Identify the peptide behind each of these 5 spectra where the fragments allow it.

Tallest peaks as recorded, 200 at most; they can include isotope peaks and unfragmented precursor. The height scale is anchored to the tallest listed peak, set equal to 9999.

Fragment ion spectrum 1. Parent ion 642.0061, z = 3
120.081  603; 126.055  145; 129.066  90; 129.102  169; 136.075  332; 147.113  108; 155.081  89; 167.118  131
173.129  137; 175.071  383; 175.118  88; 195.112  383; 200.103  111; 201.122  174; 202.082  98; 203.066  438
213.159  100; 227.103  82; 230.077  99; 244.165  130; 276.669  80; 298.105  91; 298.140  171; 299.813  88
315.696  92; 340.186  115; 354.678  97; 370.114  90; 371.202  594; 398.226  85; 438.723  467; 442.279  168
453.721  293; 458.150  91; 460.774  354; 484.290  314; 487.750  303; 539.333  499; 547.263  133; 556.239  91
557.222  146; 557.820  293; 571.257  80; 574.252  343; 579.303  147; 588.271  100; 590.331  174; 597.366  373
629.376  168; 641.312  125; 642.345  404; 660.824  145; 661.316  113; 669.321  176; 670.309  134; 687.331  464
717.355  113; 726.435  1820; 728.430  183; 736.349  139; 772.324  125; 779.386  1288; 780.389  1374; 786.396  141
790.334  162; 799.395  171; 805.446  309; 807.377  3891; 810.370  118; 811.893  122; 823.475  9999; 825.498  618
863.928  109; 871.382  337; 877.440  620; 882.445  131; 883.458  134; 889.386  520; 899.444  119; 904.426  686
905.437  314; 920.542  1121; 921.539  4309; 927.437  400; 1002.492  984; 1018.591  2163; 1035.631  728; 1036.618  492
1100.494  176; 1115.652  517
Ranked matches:
1) DSLN[Deamidated]GTSNVLVPEIIHSK	leaning
2) DSLNGTSN[Deamidated]VLVPEIIHSK	doubtful
Positional isomers that this scan does not fully resolve.
From protein: Nucleolar protein 6-like (LOC113504068, A0A7E5WP85)
Location: 96-113
Peaks accounted for under the best match:
- 129.102: y1-H2O
- 147.113: y1
- 173.129: int(SL-CO)
- 175.071: a2
- 201.122: int(SL)
- 202.082: int(SN)
- 203.066: b2
- 213.159: int(VL)
- 227.103: int(PE)
- 298.140: b3-H2O
- 340.186: int(PEI)
- 371.202: y3
- 484.290: y4
- 590.331: int(PEIIH)
- 597.366: y5
- 772.324: b8-H2O
- 790.334: b8
- 805.446: y7-H2O
- 823.475: y7
- 871.382: b9-H2O
- 889.386: b9
- 1002.492: b10
- 1018.591: y9-NH3
- 1035.631: y9

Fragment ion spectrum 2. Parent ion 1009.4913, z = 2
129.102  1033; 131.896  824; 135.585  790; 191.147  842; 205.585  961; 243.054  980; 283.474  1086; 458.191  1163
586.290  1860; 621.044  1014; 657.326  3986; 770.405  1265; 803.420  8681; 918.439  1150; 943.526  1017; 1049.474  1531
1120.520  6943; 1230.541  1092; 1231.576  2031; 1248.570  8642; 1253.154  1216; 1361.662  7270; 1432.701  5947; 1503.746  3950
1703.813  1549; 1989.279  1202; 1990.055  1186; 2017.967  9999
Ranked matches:
1) KADAEAAIQAMN[Deamidated]GQWLGSR	confident
Backbone bonds with an ion: 9 of 18
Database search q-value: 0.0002
Residues the ladder does not order: K1-D3, A4-E5, G13-R19
Peaks accounted for:
- 586.290: b6
- 657.326: b7
- 770.405: b8
- 803.420: y7
- 918.439: y8
- 1049.474: y9
- 1120.520: y10
- 1231.576: y11-NH3
- 1248.570: y11
- 1361.662: y12
- 1432.701: y13
- 1503.746: y14
- 1703.813: y16
- 2017.967: p

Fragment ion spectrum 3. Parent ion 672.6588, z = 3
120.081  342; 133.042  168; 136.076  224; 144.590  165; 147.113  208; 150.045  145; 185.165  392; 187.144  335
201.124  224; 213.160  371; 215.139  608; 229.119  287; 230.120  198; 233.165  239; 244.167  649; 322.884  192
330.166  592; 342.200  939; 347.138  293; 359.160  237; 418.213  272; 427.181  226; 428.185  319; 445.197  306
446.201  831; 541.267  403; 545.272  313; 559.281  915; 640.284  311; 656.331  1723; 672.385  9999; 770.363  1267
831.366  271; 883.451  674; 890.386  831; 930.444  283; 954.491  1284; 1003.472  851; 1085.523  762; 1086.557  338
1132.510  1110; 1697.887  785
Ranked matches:
1) GAM[Oxidation]AVVDGNVMAINPGEEPK picked at isotope +1	confident
Backbone bonds with an ion: 12 of 19
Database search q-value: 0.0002
Residues the ladder does not order: G1-A4, D7-N9, G16-E18
Peaks accounted for:
- 147.113: y1
- 244.167: y2
- 347.138: b4
- 418.213: a5
- 446.201: b5
- 541.267: y5-H2O
- 545.272: b6
- 559.281: y5
- 656.331: y6
- 770.363: y7
- 831.366: b9
- 883.451: y8
- 930.444: b10
- 954.491: y9
- 1085.523: y10
- 1132.510: b12

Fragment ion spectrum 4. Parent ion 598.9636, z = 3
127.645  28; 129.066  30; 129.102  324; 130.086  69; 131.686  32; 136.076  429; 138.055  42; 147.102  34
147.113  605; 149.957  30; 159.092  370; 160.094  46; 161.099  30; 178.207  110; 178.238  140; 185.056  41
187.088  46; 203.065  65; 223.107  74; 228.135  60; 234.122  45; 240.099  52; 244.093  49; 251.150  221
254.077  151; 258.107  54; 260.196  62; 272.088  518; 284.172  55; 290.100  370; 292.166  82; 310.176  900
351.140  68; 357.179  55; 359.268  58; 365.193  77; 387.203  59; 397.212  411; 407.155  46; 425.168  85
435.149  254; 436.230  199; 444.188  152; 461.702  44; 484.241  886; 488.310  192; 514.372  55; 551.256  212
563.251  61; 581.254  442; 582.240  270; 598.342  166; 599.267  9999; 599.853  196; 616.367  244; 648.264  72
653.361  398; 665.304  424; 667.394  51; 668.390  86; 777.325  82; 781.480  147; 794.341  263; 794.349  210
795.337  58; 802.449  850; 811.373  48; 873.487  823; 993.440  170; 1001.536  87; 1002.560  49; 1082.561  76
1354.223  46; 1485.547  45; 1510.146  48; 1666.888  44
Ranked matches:
1) IHNAN[Deamidated]NEQAWQEVLK	fairly confident
Backbone bonds with an ion: 13 of 14
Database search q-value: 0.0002
Residues the ladder does not order: I1-H2
Peaks accounted for:
- 129.102: y1-H2O
- 130.086: y1-NH3
- 147.113: y1
- 159.092: W immonium
- 160.094: W immonium isotope
- 240.099: int(EQ-H2O)
- 244.093: int(NE)
- 251.150: b2
- 258.107: int(EQ)
- 260.196: y2
- 357.179: int(QEV)
- 359.268: y3
- 365.193: b3
- 436.230: b4
- 444.188: int(WQE)
- 461.702: b8++
- 488.310: y4
- 551.256: b5
- 581.254: b10-H2O++
- 616.367: y5
- 648.264: b6-NH3
- 665.304: b6
- 777.325: b7-NH3
- 794.341: b7
- 795.337: b7 isotope
- 802.449: y6
- 873.487: y7
- 993.440: b9
- 1001.536: y8

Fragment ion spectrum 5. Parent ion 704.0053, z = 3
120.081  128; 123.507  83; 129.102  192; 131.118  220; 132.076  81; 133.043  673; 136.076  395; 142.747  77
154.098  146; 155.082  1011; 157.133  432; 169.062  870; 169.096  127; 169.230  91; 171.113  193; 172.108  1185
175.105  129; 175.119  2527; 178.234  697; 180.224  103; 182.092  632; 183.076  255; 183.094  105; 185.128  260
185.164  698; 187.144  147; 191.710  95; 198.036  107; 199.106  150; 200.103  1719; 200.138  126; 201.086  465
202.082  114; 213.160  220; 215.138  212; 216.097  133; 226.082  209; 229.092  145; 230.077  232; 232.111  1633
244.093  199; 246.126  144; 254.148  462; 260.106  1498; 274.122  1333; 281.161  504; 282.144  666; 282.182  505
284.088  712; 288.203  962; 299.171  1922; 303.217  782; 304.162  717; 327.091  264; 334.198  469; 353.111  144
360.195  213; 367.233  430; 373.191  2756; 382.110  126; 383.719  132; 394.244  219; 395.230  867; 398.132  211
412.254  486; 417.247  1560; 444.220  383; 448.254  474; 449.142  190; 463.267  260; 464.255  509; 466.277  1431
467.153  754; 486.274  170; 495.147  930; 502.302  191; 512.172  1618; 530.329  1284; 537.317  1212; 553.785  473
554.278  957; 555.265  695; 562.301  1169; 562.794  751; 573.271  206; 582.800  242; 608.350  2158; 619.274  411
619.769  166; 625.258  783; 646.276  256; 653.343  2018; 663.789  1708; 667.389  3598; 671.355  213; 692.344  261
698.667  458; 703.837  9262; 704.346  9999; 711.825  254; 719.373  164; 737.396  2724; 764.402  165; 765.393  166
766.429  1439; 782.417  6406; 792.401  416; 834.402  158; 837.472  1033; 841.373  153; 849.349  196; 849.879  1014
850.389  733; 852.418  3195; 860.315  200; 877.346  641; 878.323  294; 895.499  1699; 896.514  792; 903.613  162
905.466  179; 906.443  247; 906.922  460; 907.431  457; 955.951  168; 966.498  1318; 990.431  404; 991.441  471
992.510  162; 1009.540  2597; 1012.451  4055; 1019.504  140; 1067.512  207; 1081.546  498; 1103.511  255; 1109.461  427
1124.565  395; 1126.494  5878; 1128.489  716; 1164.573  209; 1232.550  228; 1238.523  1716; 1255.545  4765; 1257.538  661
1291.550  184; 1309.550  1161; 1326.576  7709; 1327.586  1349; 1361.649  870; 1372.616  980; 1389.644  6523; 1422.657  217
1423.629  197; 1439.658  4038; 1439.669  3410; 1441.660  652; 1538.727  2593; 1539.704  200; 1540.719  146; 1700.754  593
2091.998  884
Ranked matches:
1) QAVLC[Carbamidomethyl]VLAENC[Carbamidomethyl]DEAAYK[Formyl]K	tentative
2) QAVLC[Carbamidomethyl]VLAENC[Carbamidomethyl]DEAAYKK[Formyl]	doubtful
Positional isomers that this scan does not fully resolve.
Peaks accounted for under the best match:
- 129.102: y1-H2O
- 133.043: C(cam) immonium
- 136.076: Y immonium
- 157.133: int(LA-CO)
- 171.113: int(AV)
- 172.108: a2
- 182.092: b2-H2O
- 183.076: b2-NH3
- 183.094: b2-H2O isotope
- 185.128: int(LA)
- 200.103: b2
- 213.160: int(VL)
- 226.082: int(EN-H2O)
- 244.093: int(EN)
- 281.161: b3-H2O
- 282.144: b3-NH3
- 299.171: b3
- 360.195: y6-H2O++
- 373.191: int(VLC[Carbamidomethyl])
- 394.244: b4-H2O
- 395.230: b4-NH3
- 412.254: b4
- 466.277: y3
- 537.317: y4
- 554.278: b5-H2O
- 555.265: b5-NH3
- 608.350: y5
- 619.274: y10-H2O++
- 653.343: b6-H2O
- 663.789: y11++
- 671.355: b6
- 711.825: y12-NH3++
- 719.373: y6-H2O
- 737.396: y6
- 766.429: b7-H2O
- 834.402: y7-H2O
- 837.472: b8-H2O
- 841.373: y14-NH3++
- 849.879: y14++
- 852.418: y7
- 906.443: y15++
- 955.951: y16++
- 966.498: b9-H2O
- 1012.451: y8
- 1081.546: b10-NH3
- 1109.461: y9-NH3
- 1126.494: y9
- 1238.523: y10-NH3
- 1255.545: y10
- 1309.550: y11-NH3
- 1326.576: y11
- 1327.586: y11 isotope
- 1422.657: y12-NH3
- 1439.658: y12
- 1538.727: y13

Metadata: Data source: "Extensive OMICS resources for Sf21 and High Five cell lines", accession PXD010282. Species listed for the study: Spodoptera frugiperda and Trichoplusia ni. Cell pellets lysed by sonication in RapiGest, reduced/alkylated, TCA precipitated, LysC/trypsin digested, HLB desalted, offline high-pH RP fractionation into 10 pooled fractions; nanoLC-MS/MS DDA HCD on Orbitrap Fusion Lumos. Proteins were cut into peptides with trypsin. The peak lists were processed by MaxQuant, which moves fragments of known charge to their 1+ m/z.